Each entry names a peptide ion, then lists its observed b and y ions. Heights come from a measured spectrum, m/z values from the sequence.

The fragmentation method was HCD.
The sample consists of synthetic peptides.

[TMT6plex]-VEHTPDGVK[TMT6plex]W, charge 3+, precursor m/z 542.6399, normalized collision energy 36
205.0972, 2.0% <y1>
298.1737, 51.0% <b3++>
329.2386, 15.0% <b1>
348.6975, 27.0% <b4++>
397.2239, 2.0% <b5++>
454.7374, 5.0% <b6++>
458.2812, 100.0% <b2>
465.7660, 21.0% <y6++>
483.2481, 6.0% <b7++>
516.2898, 2.0% <y7++>
532.7823, 1.0% <b8++>
562.3550, 75.0% <y2>
595.3401, 60.0% <b3>
661.4235, 9.0% <y3>
696.3878, 26.0% <b4>
718.4449, 51.0% <y4>
833.4719, 35.0% <y5>
930.5247, 39.0% <y6>
965.4890, 1.0% <b7>
1031.5723, 1.0% <y7>
1064.5574, 1.0% <b8>

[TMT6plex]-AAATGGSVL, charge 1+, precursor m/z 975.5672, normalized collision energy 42
231.1703, 1.0% <y2>
301.2073, 95.0% <b1>
372.2444, 100.0% <b2>
443.2816, 52.0% <b3>
544.3292, 15.0% <b4>
601.3507, 12.0% <b5>
658.3721, 15.0% <b6>
745.4042, 8.0% <b7>

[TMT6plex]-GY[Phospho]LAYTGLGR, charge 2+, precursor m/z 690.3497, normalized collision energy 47
175.1190, 100.0% <y1>
232.1404, 33.0% <y2>
287.1917, 56.0% <b1>
345.2245, 16.0% <y3>
402.2459, 40.0% <y4>
503.2936, 25.0% <y5>
530.2213, 72.0% <b2>
643.3054, 69.0% <b3>
666.3569, 13.0% <y6>
714.3425, 90.0% <b4>
737.3940, 13.0% <y7>
877.4058, 13.0% <b5>
978.4535, 1.0% <b6>
1035.4750, 4.0% <b7>

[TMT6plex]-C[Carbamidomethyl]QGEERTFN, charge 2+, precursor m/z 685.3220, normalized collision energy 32
133.0608, 12.0% <y1>
280.1292, 22.0% <y2>
390.2009, 30.0% <b1>
495.2372, 68.0% <b6++>
518.2595, 23.0% <b2>
537.2780, 31.0% <y4>
545.7610, 30.0% <b7++>
575.2809, 10.0% <b3>
619.2953, 76.0% <b8++>
666.3206, 53.0% <y5>
704.3235, 100.0% <b4>
833.3661, 28.0% <b5>
852.3846, 9.0% <y7>
980.4432, 14.0% <y8>

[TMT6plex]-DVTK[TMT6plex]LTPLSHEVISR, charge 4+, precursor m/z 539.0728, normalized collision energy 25
175.1190, 9.0% <y1>
262.1510, 5.0% <y2>
345.1971, 4.0% <b1>
370.7061, 59.0% <y6++>
375.2350, 23.0% <y3>
414.2221, 24.0% <y7++>
444.2656, 3.0% <b2>
451.7892, 10.0% <b4++>
474.3035, 46.0% <y4>
508.3312, 35.0% <b5++>
517.6484, 50.0% <b10+++>
519.2905, 17.0% <y9++>
558.8551, 61.0% <b6++>
560.6626, 100.0% <b11+++>
569.8144, 3.0% <y10++>
593.6854, 23.0% <b12+++>
603.3461, 54.0% <y5>
603.6981, 2.0% <y14+++>
631.3801, 6.0% <b13+++>
660.3907, 4.0% <b14+++>
663.9235, 30.0% <b8++>
707.4395, 57.0% <b9++>
740.4050, 11.0% <y6>
827.4370, 9.0% <y7>
1037.5739, 3.0% <y9>

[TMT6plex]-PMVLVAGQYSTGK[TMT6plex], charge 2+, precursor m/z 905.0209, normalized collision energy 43
327.2230, 6.0% <b1>
376.2757, 27.0% <y1>
433.2972, 23.0% <y2>
458.2635, 100.0% <b2>
534.3448, 15.0% <y3>
557.3318, 91.0% <b3>
621.3769, 15.0% <y4>
670.4160, 58.0% <b4>
769.4844, 21.0% <b5>
784.4402, 10.0% <y5>
840.5215, 8.0% <b6>
897.5429, 4.0% <b7>
912.4988, 2.0% <y6>
969.5203, 6.0% <y7>
1025.6016, 3.0% <b8>
1040.5574, 8.0% <y8>
1139.6259, 4.0% <y9>
1188.6648, 1.0% <b9>
1252.7098, 2.0% <y10>
1275.6969, 2.0% <b10>

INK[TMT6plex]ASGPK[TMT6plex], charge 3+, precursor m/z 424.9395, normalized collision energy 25
228.1343, 20.0% <b2>
237.1679, 45.0% <y2++>
265.6786, 17.0% <y3++>
293.1997, 95.0% <b3++>
309.1946, 4.0% <y4++>
328.7183, 11.0% <b4++>
344.7132, 2.0% <y5++>
372.2343, 14.0% <b5++>
376.2757, 33.0% <y1>
400.7450, 8.0% <b6++>
473.3285, 75.0% <y2>
523.3422, 53.0% <y6++>
530.3500, 100.0% <y3>
580.3636, 39.0% <y7++>
585.3922, 11.0% <b3>
617.3820, 72.0% <y4>
656.4293, 6.0% <b4>
688.4191, 18.0% <y5>
743.4613, 7.0% <b5>
800.4828, 10.0% <b6>

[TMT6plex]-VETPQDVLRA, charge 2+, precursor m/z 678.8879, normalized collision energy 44
246.1561, 13.0% <y2>
329.2386, 50.0% <b1>
359.2401, 11.0% <y3>
458.3085, 100.0% <y4>
559.3289, 97.0% <b3>
573.3355, 8.0% <y5>
634.3640, 2.0% <b9++>
701.3940, 1.0% <y6>
784.4402, 12.0% <b5>
798.4468, 21.0% <y7>
899.4672, 69.0% <b6>
998.5356, 7.0% <b7>
1028.5371, 10.0% <y9>
1111.6196, 4.0% <b8>

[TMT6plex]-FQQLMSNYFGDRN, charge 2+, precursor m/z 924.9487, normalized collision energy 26
289.1619, 100.0% <y2>
377.2386, 44.0% <b1>
461.2103, 16.0% <y4>
505.2972, 29.0% <b2>
633.3558, 17.0% <b3>
746.4398, 27.0% <b4>
877.4803, 25.0% <b5>
964.5123, 9.0% <b6>
972.4170, 9.0% <y8>
1078.5553, 15.0% <b7>
1103.4575, 23.0% <y9>
1216.5415, 10.0% <y10>
1241.6187, 10.0% <b8>
1560.7355, 12.0% <b11>

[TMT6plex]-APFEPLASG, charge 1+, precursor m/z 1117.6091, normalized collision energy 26
301.2073, 23.0% <b1>
398.2601, 2.0% <b2>
444.2453, 21.0% <y5>
545.3285, 9.0% <b3>
573.2878, 3.0% <y6>
674.3711, 100.0% <b4>
771.4238, 6.0% <b5>
817.4091, 43.0% <y8>
884.5079, 25.0% <b6>
955.5450, 37.0% <b7>
1042.5770, 17.0% <b8>

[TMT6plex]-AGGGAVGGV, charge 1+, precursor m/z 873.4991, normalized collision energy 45
232.1292, 2.0% <y3>
301.2073, 36.0% <b1>
358.2288, 24.0% <b2>
415.2502, 22.0% <b3>
472.2717, 65.0% <b4>
543.3088, 100.0% <b5>
642.3773, 24.0% <b6>
699.3987, 13.0% <b7>
756.4202, 9.0% <b8>